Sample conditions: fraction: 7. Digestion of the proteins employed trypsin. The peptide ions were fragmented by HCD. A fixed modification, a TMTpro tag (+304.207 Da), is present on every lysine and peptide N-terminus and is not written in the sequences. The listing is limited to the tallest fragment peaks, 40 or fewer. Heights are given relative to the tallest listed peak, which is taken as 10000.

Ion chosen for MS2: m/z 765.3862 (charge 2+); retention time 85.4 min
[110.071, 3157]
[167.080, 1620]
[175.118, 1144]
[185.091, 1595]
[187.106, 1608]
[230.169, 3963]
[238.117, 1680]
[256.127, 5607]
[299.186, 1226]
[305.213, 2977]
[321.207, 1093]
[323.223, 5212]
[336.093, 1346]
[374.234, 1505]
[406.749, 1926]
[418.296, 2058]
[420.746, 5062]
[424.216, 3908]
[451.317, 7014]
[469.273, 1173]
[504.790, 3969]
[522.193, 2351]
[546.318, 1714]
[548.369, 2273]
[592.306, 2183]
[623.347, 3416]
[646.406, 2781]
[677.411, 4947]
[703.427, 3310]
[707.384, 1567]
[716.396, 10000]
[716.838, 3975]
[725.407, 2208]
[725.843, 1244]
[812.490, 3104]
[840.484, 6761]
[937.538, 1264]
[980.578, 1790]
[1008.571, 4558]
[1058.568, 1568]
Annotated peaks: 187.11: y2, 522.19: y5, 418.30: b1, 646.41: b3, 703.43: b4, 840.48: b5, 937.54: b6, 469.27: b6^2, 1008.57: b7, 504.79: b7^2, 256.13: y3-98, 336.09: y3-18, 424.22: y5-98, 592.31: y7-98, 623.35: b10-98^2, 812.49: a5, 980.58: a7, 716.40: prec-98^2, 110.07: imm H, 305.21: cleaved tag
Putative IDs:
1. LLDGHPAPAS[Phospho]PA (0.99)
Modified residues: phosphorylation on S10
Precursor error: -2.2 ppm
Intensity explained: 56%
Bonds covered: 7 of 11
Precursor neutral mass: 1528.758 Da
Peptide ends: one end was not made by the enzyme
Residues the ladder does not order: L2-D3, P8-S10, P11-A12